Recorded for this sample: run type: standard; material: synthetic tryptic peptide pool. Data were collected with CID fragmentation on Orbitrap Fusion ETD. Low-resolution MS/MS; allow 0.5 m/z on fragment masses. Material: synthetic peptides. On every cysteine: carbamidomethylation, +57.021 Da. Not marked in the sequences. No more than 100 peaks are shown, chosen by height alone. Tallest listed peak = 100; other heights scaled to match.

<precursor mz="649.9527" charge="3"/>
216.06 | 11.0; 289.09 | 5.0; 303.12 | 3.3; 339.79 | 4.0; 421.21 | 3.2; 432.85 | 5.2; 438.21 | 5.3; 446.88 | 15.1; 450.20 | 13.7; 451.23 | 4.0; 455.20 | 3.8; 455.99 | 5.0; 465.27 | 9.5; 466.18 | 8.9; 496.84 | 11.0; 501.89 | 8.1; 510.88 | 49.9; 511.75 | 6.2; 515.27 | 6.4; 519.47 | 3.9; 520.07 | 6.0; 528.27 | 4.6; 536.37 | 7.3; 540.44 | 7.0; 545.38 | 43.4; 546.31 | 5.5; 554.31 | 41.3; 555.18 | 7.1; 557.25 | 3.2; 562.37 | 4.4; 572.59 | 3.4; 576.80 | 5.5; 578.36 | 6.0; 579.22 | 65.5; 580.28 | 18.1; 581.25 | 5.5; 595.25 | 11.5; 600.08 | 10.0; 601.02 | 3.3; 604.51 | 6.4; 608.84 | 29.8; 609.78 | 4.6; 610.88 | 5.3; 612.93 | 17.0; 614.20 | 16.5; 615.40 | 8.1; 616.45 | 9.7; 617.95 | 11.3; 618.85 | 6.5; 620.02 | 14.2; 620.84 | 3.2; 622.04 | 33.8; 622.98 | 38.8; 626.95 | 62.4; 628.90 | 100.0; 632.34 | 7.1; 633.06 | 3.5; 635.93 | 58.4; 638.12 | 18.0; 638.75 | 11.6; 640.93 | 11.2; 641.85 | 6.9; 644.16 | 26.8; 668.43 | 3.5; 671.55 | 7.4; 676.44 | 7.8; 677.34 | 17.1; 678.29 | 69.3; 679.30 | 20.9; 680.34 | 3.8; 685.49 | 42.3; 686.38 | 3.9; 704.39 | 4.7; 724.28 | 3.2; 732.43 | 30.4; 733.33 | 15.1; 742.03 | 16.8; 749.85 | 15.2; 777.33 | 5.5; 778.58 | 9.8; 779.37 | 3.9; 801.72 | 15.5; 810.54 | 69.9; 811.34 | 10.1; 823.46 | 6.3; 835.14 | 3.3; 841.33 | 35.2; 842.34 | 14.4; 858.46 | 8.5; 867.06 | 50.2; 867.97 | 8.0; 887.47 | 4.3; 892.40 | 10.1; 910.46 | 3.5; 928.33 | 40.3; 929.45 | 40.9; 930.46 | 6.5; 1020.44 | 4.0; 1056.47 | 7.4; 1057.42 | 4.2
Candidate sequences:
- TNIHEHCQSYVEM[Oxidation]QR [almost certain]
Modified residues: oxidation on M13
Molecular formula: C79H122N26O28S2
Intensity explained: 60%
Bonds covered: 14 of 14
Measured neutral mass: 1946.836 Da
Peak identities: {"216.06": "b2", "303.12": "y2", "446.88": "b7^2", "450.20": "y3", "451.23": "y3 isotope", "501.89": "b8-H2O^2", "510.88": "b8^2", "545.38": "b9-H2O^2", "554.31": "b9^2", "579.22": "y4", "580.28": "y4 isotope", "595.25": "b5", "608.84": "y9^2", "616.45": "y14^3", "626.95": "b10-H2O^2", "635.93": "b10^2", "644.16": "precursor-H2O^3", "677.34": "y10^2", "678.29": "y5", "679.30": "y5 isotope", "685.49": "b11^2", "732.43": "b6", "733.33": "b6 isotope", "742.03": "y11^2", "749.85": "b12^2", "810.54": "y12^2", "841.33": "y6", "842.34": "y6 isotope", "867.06": "y13^2", "887.47": "b14^2", "892.40": "b7", "928.33": "y7", "1020.44": "b8", "1056.47": "y8", "1057.42": "y8 isotope"}